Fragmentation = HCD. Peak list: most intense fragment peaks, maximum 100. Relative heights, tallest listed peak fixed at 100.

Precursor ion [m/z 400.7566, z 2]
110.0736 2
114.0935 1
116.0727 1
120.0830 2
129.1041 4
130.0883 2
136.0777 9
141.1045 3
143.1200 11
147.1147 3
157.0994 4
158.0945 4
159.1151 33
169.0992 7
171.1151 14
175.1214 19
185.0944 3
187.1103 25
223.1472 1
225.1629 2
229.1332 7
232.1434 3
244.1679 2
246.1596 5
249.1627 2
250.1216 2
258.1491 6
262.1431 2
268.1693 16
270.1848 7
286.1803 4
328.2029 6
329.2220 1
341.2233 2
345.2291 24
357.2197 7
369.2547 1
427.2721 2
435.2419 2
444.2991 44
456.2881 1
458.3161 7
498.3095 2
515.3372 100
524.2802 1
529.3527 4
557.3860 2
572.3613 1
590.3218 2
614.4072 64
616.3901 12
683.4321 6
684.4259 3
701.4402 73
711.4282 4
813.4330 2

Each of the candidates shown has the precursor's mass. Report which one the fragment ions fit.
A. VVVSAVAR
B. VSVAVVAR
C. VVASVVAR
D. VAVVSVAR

VSVAVVAR (B). The matched b and y ions number 5 for A, 11 for B, 8 for C and 8 for D.

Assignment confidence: firm, 99%
Fragment annotation: 143.1200 is int(VA-CO) | 158.0945 is y1-NH3 | 159.1151 is a2 | 169.0992 is b2-H2O | 171.1151 is int(VA) | 175.1214 is y1 | 187.1103 is b2 | 229.1332 is y2-NH3 | 246.1596 is y2 | 258.1491 is int(SVA) | 268.1693 is b3-H2O | 270.1848 is int(VAV) | 286.1803 is b3 | 328.2029 is y3-NH3 | 329.2220 is a4 | 341.2233 is int(AVVA) | 345.2291 is y3 | 357.2197 is b4 | 369.2547 is int(VAVV) | 427.2721 is y4-NH3 | 444.2991 is y4 | 456.2881 is b5 | 498.3095 is y5-NH3 | 515.3372 is y5 | 614.4072 is y6 | 683.4321 is y7-H2O | 701.4402 is y7